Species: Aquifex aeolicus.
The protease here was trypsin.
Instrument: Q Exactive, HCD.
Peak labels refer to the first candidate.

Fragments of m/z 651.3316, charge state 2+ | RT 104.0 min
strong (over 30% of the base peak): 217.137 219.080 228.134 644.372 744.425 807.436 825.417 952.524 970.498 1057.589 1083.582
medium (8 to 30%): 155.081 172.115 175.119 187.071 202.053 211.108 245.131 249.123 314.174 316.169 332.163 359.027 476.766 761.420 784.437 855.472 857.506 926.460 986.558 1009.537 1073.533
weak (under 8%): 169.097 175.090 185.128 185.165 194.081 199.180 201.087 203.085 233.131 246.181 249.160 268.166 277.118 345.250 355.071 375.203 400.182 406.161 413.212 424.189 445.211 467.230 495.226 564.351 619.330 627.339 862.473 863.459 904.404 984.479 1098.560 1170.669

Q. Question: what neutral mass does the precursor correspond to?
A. 1300.649 Da, which is the difference m/z − 1.00728 multiplied by 2.

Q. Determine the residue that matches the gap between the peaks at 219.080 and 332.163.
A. The gap amounts to 113.083; the matching residue is leucine or isoleucine (L/I) at residue mass 113.084.

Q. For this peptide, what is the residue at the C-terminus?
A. The residue is arginine (R).

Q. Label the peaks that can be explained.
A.
y6: 644.372
y8: 970.498
b2: 219.080
y9: 1083.582
y7: 807.436
b3: 332.163
y1: 175.119
y6-NH3 2+: 314.174
b2-CH4SO: 155.081
a4: 467.230
b4: 495.226
internal M(ox)IY: 424.189
b3-CH4SO: 268.166
y6-NH3: 627.339
precursor-CH4SO 2+: 619.330

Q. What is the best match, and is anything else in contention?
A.
  AM(ox)IYYPLTTGR, almost certain
Further peaks fit a co-eluting peptide: MLAELGENVVVK (2+, m/z 651.36): b2 245.131, y2 246.181, b3 316.169, y3 345.250, b4 445.211, y7 744.425, y8 857.506, y10 1057.589, y11 1170.669